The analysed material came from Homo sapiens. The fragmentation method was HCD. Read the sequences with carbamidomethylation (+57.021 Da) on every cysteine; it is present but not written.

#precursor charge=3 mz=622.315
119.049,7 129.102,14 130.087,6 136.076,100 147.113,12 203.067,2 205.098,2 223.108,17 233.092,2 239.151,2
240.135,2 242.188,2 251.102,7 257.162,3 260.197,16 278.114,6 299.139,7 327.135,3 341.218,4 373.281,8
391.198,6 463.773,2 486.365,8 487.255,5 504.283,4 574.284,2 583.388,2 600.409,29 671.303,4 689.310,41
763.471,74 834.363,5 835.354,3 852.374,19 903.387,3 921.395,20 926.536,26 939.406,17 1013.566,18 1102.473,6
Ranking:
  KQTESDYSYYNLILK: very strong, 99%
Matched intensity: 97% | Cleavages seen: 12 of 14 | From protein: UDP-glucose:glycoprotein glucosyltransferase 2 (UGGT2, Q9NYU1) | Position in protein: 78-92 | Protein's organism: Homo sapiens | Observed mass: 1863.923 Da | Order not fixed by the main ion series: K1-Q2, T3-E4
Fragment assignments: y1-H2O = 129.10, y1-NH3 = 130.09, immonium Y = 136.08, y1 = 147.11, internal SD = 203.07, internal YS-CO = 223.11, internal YS-H2O = 233.09, b2-H2O = 239.15, b2-NH3 = 240.14, y2-H2O = 242.19, internal YS = 251.10, b2 = 257.16, y2 = 260.20, internal YN = 278.11, internal YY-CO = 299.14, internal YY = 327.14, internal NLI = 341.22, y3 = 373.28, internal YNL = 391.20, y7^2 = 463.77, y4 = 486.37, b4 = 487.26, internal YNLI = 504.28, b5 = 574.28, y5 = 600.41, b6-H2O = 671.30, b6 = 689.31, y6 = 763.47, b7-H2O = 834.36, b7-NH3 = 835.35, b7 = 852.37, b8-H2O = 921.40, y7 = 926.54, b8 = 939.41, y8 = 1013.57, b9 = 1102.47